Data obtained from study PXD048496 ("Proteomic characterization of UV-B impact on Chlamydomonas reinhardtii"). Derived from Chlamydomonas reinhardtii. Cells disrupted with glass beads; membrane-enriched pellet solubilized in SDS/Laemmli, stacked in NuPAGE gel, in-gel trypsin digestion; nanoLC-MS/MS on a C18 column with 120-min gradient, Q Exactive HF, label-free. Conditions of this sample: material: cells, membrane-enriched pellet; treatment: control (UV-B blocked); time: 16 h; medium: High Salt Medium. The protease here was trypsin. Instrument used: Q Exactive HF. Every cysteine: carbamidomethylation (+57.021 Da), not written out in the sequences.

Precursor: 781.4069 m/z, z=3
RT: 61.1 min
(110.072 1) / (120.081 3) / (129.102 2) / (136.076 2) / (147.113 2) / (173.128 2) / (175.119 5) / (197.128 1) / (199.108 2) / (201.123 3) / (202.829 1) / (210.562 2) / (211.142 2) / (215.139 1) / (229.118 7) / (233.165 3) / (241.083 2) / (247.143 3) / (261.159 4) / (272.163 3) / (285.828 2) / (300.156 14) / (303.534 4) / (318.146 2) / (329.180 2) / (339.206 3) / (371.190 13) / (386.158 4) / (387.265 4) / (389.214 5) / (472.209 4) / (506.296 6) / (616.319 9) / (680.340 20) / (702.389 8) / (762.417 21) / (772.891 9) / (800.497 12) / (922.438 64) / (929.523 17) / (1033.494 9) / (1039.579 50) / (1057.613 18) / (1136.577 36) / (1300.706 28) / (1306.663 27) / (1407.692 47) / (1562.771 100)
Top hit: (+27.99)-TVAAVSGAHITGITINQYQVDR
Certainty: 0.35
Observed mass: 2341.199 Da
Interpreted peaks:
(110.072 1) imm. H / (120.081 3) n/a / (129.102 2) n/a / (136.076 2) imm. Y / (147.113 2) n/a / (173.128 2) n/a / (175.119 5) y1 / (197.128 1) n/a / (199.108 2) n/a / (201.123 3) a2 / (202.829 1) n/a / (210.562 2) n/a / (211.142 2) n/a / (215.139 1) n/a / (229.118 7) b2 / (233.165 3) n/a / (241.083 2) n/a / (247.143 3) n/a / (261.159 4) n/a / (272.163 3) a3 / (285.828 2) n/a / (300.156 14) b3 / (303.534 4) n/a / (318.146 2) n/a / (329.180 2) internal TIN / (339.206 3) n/a / (371.190 13) b4 / (386.158 4) n/a / (387.265 4) n/a / (389.214 5) y3 / (472.209 4) n/a / (506.296 6) n/a / (616.319 9) y10-H2O(2+) / (680.340 20) y5 / (702.389 8) n/a / (762.417 21) n/a / (772.891 9) n/a / (800.497 12) n/a / (922.438 64) y7 / (929.523 17) n/a / (1033.494 9) n/a / (1039.579 50) n/a / (1057.613 18) n/a / (1136.577 36) y9 / (1300.706 28) n/a / (1306.663 27) y11 / (1407.692 47) n/a / (1562.771 100) n/a